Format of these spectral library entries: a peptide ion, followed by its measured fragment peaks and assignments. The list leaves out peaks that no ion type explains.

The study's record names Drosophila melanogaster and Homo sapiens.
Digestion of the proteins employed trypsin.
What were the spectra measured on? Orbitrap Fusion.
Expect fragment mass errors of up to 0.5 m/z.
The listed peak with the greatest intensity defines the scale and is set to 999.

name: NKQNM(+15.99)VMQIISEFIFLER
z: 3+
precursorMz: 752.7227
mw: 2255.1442
peakList:
  - {mz: 120.06, intensity: 238, ann: "F immonium"}
  - {mz: 175.10, intensity: 184, ann: "y1"}
  - {mz: 243.03, intensity: 161, ann: "b2"}
  - {mz: 417.21, intensity: 194, ann: "y3"}
  - {mz: 495.81, intensity: 282, ann: "b8²⁺"}
  - {mz: 552.30, intensity: 224, ann: "b9²⁺"}
  - {mz: 564.27, intensity: 345, ann: "y4"}
  - {mz: 565.27, intensity: 127, ann: "y4 13C"}
  - {mz: 677.24, intensity: 267, ann: "y5"}
  - {mz: 716.67, intensity: 180, ann: "b12²⁺"}
  - {mz: 731.33, intensity: 243, ann: "b6"}
  - {mz: 807.32, intensity: 126, ann: "y6-NH3"}
  - {mz: 824.41, intensity: 397, ann: "y6"}
  - {mz: 825.33, intensity: 200, ann: "y6 13C"}
  - {mz: 844.30, intensity: 122, ann: "b7-H2O"}
  - {mz: 862.37, intensity: 149, ann: "b7"}
  - {mz: 953.44, intensity: 313, ann: "y7"}
  - {mz: 954.34, intensity: 166, ann: "y7 13C"}
  - {mz: 990.34, intensity: 326, ann: "b8"}
  - {mz: 991.24, intensity: 224, ann: "b8 13C"}
  - {mz: 1040.43, intensity: 999, ann: "y8"}
  - {mz: 1153.45, intensity: 430, ann: "y9"}
  - {mz: 1154.45, intensity: 294, ann: "y9 13C"}
Confidence: fairly high